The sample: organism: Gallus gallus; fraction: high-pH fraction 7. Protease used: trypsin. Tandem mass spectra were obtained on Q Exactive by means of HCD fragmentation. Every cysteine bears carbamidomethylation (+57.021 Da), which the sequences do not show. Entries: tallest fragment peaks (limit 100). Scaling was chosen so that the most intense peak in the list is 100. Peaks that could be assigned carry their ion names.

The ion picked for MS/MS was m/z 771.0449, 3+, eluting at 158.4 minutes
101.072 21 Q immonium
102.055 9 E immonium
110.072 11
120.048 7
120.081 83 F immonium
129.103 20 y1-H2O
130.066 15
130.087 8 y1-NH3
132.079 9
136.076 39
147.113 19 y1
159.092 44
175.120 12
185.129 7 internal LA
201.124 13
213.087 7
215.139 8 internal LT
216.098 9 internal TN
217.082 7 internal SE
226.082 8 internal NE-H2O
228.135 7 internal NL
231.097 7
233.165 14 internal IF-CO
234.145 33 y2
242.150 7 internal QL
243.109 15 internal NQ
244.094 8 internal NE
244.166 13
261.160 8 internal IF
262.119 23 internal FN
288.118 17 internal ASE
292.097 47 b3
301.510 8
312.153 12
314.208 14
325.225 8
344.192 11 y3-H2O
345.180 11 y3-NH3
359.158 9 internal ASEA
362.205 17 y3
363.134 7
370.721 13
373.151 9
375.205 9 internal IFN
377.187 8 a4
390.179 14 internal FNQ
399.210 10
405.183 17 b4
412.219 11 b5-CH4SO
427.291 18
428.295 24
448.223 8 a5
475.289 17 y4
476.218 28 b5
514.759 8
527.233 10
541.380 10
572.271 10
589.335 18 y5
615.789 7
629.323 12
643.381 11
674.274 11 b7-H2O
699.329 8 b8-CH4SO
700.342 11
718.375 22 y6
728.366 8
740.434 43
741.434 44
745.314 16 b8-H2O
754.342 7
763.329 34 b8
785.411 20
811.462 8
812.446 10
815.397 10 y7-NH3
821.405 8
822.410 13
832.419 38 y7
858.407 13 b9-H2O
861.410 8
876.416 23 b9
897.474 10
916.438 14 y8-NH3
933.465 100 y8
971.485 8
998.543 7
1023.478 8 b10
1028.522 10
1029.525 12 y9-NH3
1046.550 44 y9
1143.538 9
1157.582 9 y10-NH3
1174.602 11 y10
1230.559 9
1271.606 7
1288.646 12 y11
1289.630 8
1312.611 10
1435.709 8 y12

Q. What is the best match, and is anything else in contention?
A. SGM[+15.9949]LASEAIFNQLTNENLQSK [almost certain]

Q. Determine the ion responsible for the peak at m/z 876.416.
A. mz=876.416; ion=b9; description=the first 9 residues (SGMLASEAI), charge 1+

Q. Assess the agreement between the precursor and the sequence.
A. m/z (calc) = 771.0460; error = -1.4 ppm.